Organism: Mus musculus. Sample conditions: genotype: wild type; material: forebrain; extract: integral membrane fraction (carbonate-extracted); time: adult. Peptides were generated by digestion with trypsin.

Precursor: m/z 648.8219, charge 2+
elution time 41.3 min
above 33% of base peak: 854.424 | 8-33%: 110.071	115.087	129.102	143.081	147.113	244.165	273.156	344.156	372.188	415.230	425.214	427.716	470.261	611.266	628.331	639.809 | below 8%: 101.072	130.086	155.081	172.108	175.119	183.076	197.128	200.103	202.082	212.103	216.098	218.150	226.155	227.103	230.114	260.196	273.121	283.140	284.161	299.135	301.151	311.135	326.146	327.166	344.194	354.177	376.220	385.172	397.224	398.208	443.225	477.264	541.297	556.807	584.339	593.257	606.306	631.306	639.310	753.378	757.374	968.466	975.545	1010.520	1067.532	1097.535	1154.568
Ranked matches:
1. AASGGVPESAPEPK	0.99
Mods: none
Chemical formula: C55H89N15O21
Theoretical neutral mass: 1295.6357 Da
Precursor mass error: -5.0 ppm
Bond coverage: 11 of 13
Annotated peaks:
* 854.424 = y8
* 470.261 = y4
* 244.165 = y2
* 129.102 = y1-H2O
* 415.230 = a6
* 427.716 = y8(2+)
* 147.113 = y1
* 425.214 = b6-H2O
* 344.156 = b5
* 611.266 = int. PESAPE
* 628.331 = y6
* 143.081 = b2
* 115.087 = a2
* 202.082 = int. SGG
* 1067.532 = y11
* 301.151 = int. SGGV
* 1154.568 = y12
* 227.103 = int. PE
* 326.146 = b5-H2O
* 443.225 = b6
* 385.172 = int. PESA
* 130.086 = y1-NH3
* 197.128 = int. VP
* 273.121 = int. ASGG
* 541.297 = y5
* 230.114 = b3
* 226.155 = y2-H2O
* 1010.520 = y10
* 757.374 = y7
* 212.103 = b3-H2O
* 216.098 = int. ASG